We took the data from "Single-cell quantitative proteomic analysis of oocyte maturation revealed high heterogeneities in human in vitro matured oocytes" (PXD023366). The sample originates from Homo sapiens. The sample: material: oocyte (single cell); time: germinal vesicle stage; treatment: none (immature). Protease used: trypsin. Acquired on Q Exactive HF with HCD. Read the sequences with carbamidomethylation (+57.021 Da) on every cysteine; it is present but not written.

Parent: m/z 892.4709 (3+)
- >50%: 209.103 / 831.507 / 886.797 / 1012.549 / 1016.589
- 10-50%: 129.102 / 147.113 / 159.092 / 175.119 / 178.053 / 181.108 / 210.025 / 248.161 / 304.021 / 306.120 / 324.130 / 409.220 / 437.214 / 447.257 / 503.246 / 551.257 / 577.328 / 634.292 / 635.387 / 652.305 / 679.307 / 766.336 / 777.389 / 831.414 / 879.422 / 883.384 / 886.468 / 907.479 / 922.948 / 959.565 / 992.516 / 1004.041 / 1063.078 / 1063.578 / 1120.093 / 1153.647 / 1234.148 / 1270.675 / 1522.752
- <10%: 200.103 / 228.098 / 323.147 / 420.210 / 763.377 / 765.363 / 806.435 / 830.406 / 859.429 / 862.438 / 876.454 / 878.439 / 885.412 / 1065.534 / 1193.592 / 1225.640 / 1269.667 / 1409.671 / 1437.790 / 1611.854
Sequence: HADINTPLTTSSGNLHGQPVSFLLR
P(correct): 99%
Modified residues: none | Molecular formula: C117H187N35O37 | Bonds covered: 16 of 24 | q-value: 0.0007 | Source protein: Arginase-2, mitochondrial (ARG2, P78540) | Protein positions: 145-169 | Species: Homo sapiens | Observed mass: 2674.391 Da | Order not shown by the fragments: P7-L8, G13-N14, P19-V20, S21-L24
Fragment ions: y1 (175.119) | a2 (181.108) | b2 (209.103) | b3-H2O (306.120) | int HGQ (323.147) | b3 (324.130) | a4 (409.220) | b4 (437.214) | int VSFL (447.257) | b5 (551.257) | y10++ (577.328) | b6-H2O (634.292) | y5 (635.387) | b6 (652.305) | y15++ (806.435) | b16++ (830.406) | y7 (831.507) | b8 (862.438) | p-H2O+++ (886.468) | p-NH3+++ (886.797) | y17++ (907.479) | b18++ (922.948) | y8 (959.565) | y19-NH3++ (1004.041) | y19++ (1012.549) | y9 (1016.589) | y20++ (1063.078) | y20++ isotope (1063.578) | y21++ (1120.093) | y10 (1153.647) | y23-NH3++ (1225.640) | y23++ (1234.148) | y24++ (1269.667) | b14 (1409.671) | y13 (1437.790) | b15 (1522.752) | y15 (1611.854)